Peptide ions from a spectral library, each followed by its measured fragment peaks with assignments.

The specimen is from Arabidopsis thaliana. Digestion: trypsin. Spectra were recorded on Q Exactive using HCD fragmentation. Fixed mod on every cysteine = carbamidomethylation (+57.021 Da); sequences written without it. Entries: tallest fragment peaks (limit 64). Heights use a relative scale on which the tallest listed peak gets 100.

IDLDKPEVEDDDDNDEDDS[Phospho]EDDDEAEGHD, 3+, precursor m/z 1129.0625
244.1296	12	DK internal
271.1039	15	y2
326.1708	12	PEV internal
328.1251	59	y3
342.2029	13	b3
439.1586	11	y4-18
457.1677	37	y4
457.2284	42	b4
528.2051	51	y5
585.3238	23	b5
657.2467	24	y6
772.2701	27	y7
811.4205	21	b7
864.8632	16	b15^2
865.3582	19	b15^2 iso1
887.3014	29	y8
910.4881	45	b8
929.3818	13	b16^2
987.3986	16	?
1002.3255	49	y9
1031.5044	16	?
1039.5294	33	b9
1044.4204	11	?
1044.9030	16	?
1069.4749	14	?
1090.4067	21	?
1091.3915	24	?
1091.7964	13	?
1096.3999	33	precursor-98^3
1096.7328	100	precursor-98^3 iso1
1097.3754	26	?
1097.5105	21	?
1097.8066	29	?
1103.5060	13	?
1104.4773	11	?
1109.3247	12	?
1109.5189	33	?
1109.7191	15	?
1109.9181	22	?
1110.3159	19	?
1117.3828	13	?
1123.0760	19	?
1123.3904	36	precursor-17^3
1131.3717	14	y10
1154.5542	18	b10
1174.3335	11	?
1200.3900	16	y11-98
1298.3685	26	y11
1300.1779	11	?
1315.4181	36	y12-98
1316.4493	18	?
1384.6168	14	b12
1401.4344	18	?
1413.4121	21	?
1430.4458	31	y13-98
1465.4867	12	?
1499.6366	25	b13
1528.4263	28	y13
1530.0359	12	y27-98^2
1613.6809	13	b14
1728.7188	24	b15
1857.7465	11	b16
2939.6208	12	?
3033.6523	11	?
How sure: very high